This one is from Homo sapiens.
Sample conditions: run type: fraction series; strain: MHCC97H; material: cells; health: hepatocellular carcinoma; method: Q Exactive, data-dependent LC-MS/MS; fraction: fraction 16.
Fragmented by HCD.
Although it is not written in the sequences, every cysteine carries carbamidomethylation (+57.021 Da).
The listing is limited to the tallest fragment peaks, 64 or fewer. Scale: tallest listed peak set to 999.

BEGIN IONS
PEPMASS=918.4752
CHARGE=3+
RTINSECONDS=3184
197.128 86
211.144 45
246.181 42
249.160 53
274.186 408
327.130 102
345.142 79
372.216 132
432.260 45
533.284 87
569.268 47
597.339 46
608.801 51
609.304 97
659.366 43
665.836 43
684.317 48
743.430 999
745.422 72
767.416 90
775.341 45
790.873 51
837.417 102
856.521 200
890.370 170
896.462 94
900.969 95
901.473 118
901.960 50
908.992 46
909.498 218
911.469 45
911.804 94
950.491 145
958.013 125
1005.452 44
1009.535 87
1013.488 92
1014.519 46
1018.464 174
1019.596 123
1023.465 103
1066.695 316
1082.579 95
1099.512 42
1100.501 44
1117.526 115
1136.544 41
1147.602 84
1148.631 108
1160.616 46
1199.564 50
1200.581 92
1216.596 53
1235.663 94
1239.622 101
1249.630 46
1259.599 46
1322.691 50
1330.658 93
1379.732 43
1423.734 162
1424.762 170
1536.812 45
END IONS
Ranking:
  QINQFDLSGNVITSSEYLPTLWVK isolated at M+1 [high, 85%]
Elemental formula: C126H194N30O39
Monoisotopic mass: 2751.4119 Da
Backbone bonds with an ion: 10 of 23
Fragment assignments:
y(2): 246.181
y(3): 432.260
y(7): 856.521
y(8): 1019.596
b(10)-H2O: 1099.512
b(10)-NH3: 1100.501
b(10): 1117.526
y(9): 1148.631
b(11)-NH3: 1199.564
b(11): 1216.596
y(10): 1235.663
y(11): 1322.691
y(12): 1423.734
y(13): 1536.812